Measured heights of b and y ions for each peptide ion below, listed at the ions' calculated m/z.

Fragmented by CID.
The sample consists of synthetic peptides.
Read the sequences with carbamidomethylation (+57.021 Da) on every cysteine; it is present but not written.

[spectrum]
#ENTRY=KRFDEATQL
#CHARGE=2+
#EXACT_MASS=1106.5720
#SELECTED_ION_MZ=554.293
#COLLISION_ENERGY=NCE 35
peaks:
260.160 = 7 (y2) / 285.203 = 10 (b2) / 361.208 = 10 (y3) / 374.193 = 1 (b6++) / 424.717 = 15 (b7++) / 432.245 = 16 (y4) /
432.272 = 16 (b3) / 488.746 = 100 (b8++) / 490.246 = 17 (y8++) / 547.299 = 57 (b4) / 561.288 = 5 (y5) / 676.315 = 19 (y6) /
676.341 = 19 (b5) / 747.378 = 19 (b6) / 823.383 = 5 (y7) / 848.426 = 20 (b7) / 976.485 = 5 (b8) / 979.484 = 5 (y8)

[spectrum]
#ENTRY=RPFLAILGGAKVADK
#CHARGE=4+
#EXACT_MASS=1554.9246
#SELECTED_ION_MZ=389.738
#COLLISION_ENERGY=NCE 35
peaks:
147.113 = 1 (y1) / 167.092 = 1 (y3++) / 187.452 = 1 (y5+++) / 201.118 = 1 (b3++) / 211.131 = 1 (y6+++) / 216.626 = 1 (y4++) /
230.138 = 1 (y7+++) / 249.145 = 1 (y8+++) / 254.161 = 23 (b2) / 257.660 = 4 (b4++) / 262.140 = 1 (y2) / 286.840 = 6 (y9+++) /
293.179 = 17 (b5++) / 316.192 = 1 (y6++) / 324.534 = 15 (y10+++) / 333.177 = 1 (y3) / 344.703 = 4 (y7++) / 348.213 = 21 (y11+++) /
349.721 = 11 (b6++) / 373.214 = 36 (y8++) / 401.230 = 11 (b3) / 406.263 = 12 (b7++) / 429.756 = 40 (y9++) / 432.245 = 1 (y4) /
432.271 = 1 (b13+++) / 434.931 = 100 (y13+++) / 463.285 = 1 (b9++) / 467.282 = 1 (y14+++) / 470.614 = 3 (b14+++) / 486.298 = 32 (y10++) /
514.314 = 11 (b4) / 521.816 = 38 (y11++) / 560.340 = 1 (y5) / 562.851 = 1 (b11++) / 578.358 = 1 (y12++) / 585.351 = 10 (b5) /
612.385 = 1 (b12++) / 631.377 = 1 (y6) / 651.893 = 1 (y13++) / 688.399 = 1 (y7) / 698.435 = 5 (b6) / 700.419 = 1 (y14++) /
745.420 = 1 (y8)

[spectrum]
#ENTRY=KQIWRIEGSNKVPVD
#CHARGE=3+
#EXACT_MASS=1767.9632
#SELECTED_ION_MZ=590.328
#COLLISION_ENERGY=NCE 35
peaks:
233.113 = 3 (y2) / 257.161 = 3 (b2) / 278.666 = 1 (b4++) / 279.168 = 1 (y5++) / 330.166 = 43 (y3) / 336.190 = 2 (y6++) /
370.245 = 8 (b3) / 379.706 = 1 (y7++) / 408.217 = 2 (y8++) / 413.258 = 5 (b6++) / 429.234 = 12 (y4) / 506.290 = 8 (b8++) /
529.280 = 4 (y10++) / 549.806 = 7 (b9++) / 556.324 = 8 (b4) / 606.828 = 4 (b10++) / 607.330 = 4 (y11++) / 670.875 = 26 (b11++) /
671.372 = 26 (y6) / 700.370 = 12 (y12++) / 712.425 = 27 (b5) / 720.410 = 100 (b12++) / 756.912 = 41 (y13++) / 758.404 = 10 (y7) /
768.936 = 3 (b13++) / 815.426 = 7 (y8) / 818.470 = 16 (b14++) / 820.941 = 50 (y14++) / 825.509 = 3 (b6) / 944.468 = 3 (y9) /
954.552 = 2 (b7) / 1011.573 = 1 (b8) / 1057.552 = 1 (y10) / 1098.605 = 1 (b9) / 1212.648 = 2 (b10) / 1213.654 = 1 (y11) /
1399.733 = 1 (y12) / 1439.812 = 1 (b12)

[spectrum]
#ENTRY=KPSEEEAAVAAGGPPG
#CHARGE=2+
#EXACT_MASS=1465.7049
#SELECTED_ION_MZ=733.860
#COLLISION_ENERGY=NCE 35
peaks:
226.155 = 2 (b2) / 270.145 = 63 (y3) / 313.187 = 1 (b3) / 327.166 = 9 (y4) / 384.188 = 15 (y5) / 442.230 = 2 (b4) /
455.225 = 14 (y6) / 471.232 = 16 (b9++) / 526.262 = 40 (y7) / 542.269 = 2 (b11++) / 571.272 = 11 (b5) / 599.291 = 9 (b13++) /
625.330 = 16 (y8) / 647.817 = 16 (b14++) / 696.344 = 38 (b15++) / 696.367 = 38 (y9) / 700.315 = 9 (b6) / 767.405 = 5 (y10) /
771.352 = 8 (b7) / 842.389 = 12 (b8) / 896.447 = 3 (y11) / 941.457 = 53 (b9) / 1012.495 = 24 (b10) / 1025.490 = 3 (y12) /
1083.532 = 43 (b11) / 1140.553 = 24 (b12) / 1154.532 = 1 (y13) / 1197.575 = 100 (b13) / 1241.564 = 1 (y14) / 1294.627 = 2 (b14) /
1338.617 = 1 (y15)

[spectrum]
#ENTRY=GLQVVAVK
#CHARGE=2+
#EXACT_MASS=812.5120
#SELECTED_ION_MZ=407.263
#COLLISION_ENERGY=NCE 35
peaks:
147.113 = 11 (y1) / 171.113 = 31 (b2) / 208.647 = 1 (y4++) / 246.181 = 10 (y2) / 258.181 = 1 (y5++) / 299.171 = 25 (b3) /
317.218 = 19 (y3) / 322.211 = 87 (y6++) / 378.753 = 2 (y7++) / 416.287 = 18 (y4) / 497.308 = 14 (b5) / 515.355 = 65 (y5) /
568.345 = 10 (b6) / 643.414 = 100 (y6) / 667.414 = 22 (b7) / 756.498 = 1 (y7)

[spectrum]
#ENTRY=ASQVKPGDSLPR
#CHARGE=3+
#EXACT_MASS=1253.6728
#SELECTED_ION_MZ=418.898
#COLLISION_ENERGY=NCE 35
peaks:
159.076 = 10 (b2) / 175.119 = 1 (y1) / 193.132 = 1 (y3++) / 236.648 = 1 (y4++) / 272.172 = 7 (y2) / 287.135 = 3 (b3) /
294.161 = 1 (y5++) / 306.179 = 1 (b6++) / 334.690 = 1 (b7++) / 371.198 = 5 (y7++) / 385.256 = 2 (y3) / 386.203 = 6 (b4) /
435.246 = 14 (y8++) / 435.719 = 5 (b9++) / 472.288 = 3 (y4) / 484.780 = 49 (y9++) / 492.261 = 1 (b10++) / 514.298 = 1 (b5) /
540.788 = 14 (b11++) / 548.809 = 100 (y10++) / 587.315 = 1 (y5) / 592.325 = 6 (y11++) / 611.351 = 1 (b6) / 644.336 = 1 (y6) /
668.373 = 1 (b7) / 741.389 = 4 (y7) / 783.400 = 1 (b8) / 869.484 = 1 (y8) / 870.432 = 1 (b9) / 968.552 = 1 (y9) /
983.516 = 1 (b10)

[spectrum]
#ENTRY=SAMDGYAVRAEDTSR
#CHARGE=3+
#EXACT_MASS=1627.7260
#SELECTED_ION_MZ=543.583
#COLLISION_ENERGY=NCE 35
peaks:
159.076 = 3 (b2) / 175.119 = 2 (y1) / 182.103 = 1 (y3++) / 239.616 = 1 (y4++) / 262.151 = 1 (y2) / 290.117 = 4 (b3) /
304.138 = 3 (y5++) / 363.199 = 6 (y3) / 405.144 = 10 (b4) / 417.707 = 23 (y7++) / 462.165 = 3 (b5) / 467.241 = 19 (y8++) /
476.221 = 8 (b9++) / 478.226 = 5 (y4) / 502.760 = 37 (y9++) / 511.740 = 3 (b10++) / 576.261 = 4 (b11++) / 584.291 = 12 (y10++) /
607.268 = 4 (y5) / 612.802 = 60 (y11++) / 625.229 = 6 (b6) / 633.775 = 3 (b12++) / 670.315 = 100 (y12++) / 678.305 = 6 (y6) /
684.298 = 2 (b13++) / 696.266 = 4 (b7) / 727.814 = 5 (b14++) / 771.354 = 7 (y14++) / 795.334 = 3 (b8) / 834.406 = 1 (y7) /
933.475 = 1 (y8) / 951.435 = 1 (b9) / 1022.472 = 1 (b10) / 1151.515 = 1 (b11)

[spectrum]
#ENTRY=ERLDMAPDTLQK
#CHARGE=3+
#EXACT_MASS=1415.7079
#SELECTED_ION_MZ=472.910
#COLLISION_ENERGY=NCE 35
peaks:
138.089 = 1 (y2++) / 147.113 = 1 (y1) / 200.121 = 1 (b3++) / 245.155 = 1 (y4++) / 275.171 = 1 (y2) / 286.151 = 1 (b2) /
323.155 = 3 (b5++) / 351.195 = 100 (y6++) / 358.673 = 68 (b6++) / 386.714 = 4 (y7++) / 388.255 = 2 (y3) / 399.235 = 1 (b3) /
407.200 = 3 (b7++) / 452.234 = 2 (y8++) / 489.303 = 1 (y4) / 509.747 = 1 (y9++) / 514.262 = 2 (b4) / 515.237 = 1 (b9++) /
566.289 = 1 (y10++) / 571.779 = 4 (b10++) / 604.330 = 2 (y5) / 635.808 = 4 (b11++) / 644.340 = 7 (y11++) / 645.302 = 12 (b5) /
701.383 = 65 (y6) / 716.340 = 36 (b6) / 772.420 = 1 (y7) / 813.392 = 1 (b7) / 1029.467 = 1 (b9) / 1142.551 = 1 (b10)

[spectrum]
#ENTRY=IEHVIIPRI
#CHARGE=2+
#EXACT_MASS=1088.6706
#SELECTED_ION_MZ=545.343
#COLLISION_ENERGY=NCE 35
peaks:
240.134 = 1 (b4++) / 243.134 = 2 (b2) / 288.203 = 1 (y2) / 306.216 = 1 (y5++) / 353.218 = 1 (b6++) / 380.193 = 27 (b3) /
385.256 = 17 (y3) / 424.279 = 100 (y7++) / 479.261 = 34 (b4) / 488.801 = 18 (y8++) / 498.340 = 22 (y4) / 592.345 = 13 (b5) /
611.424 = 70 (y5) / 705.429 = 10 (b6) / 710.492 = 29 (y6) / 802.482 = 1 (b7) / 847.551 = 5 (y7) / 958.583 = 1 (b8) /
976.594 = 1 (y8)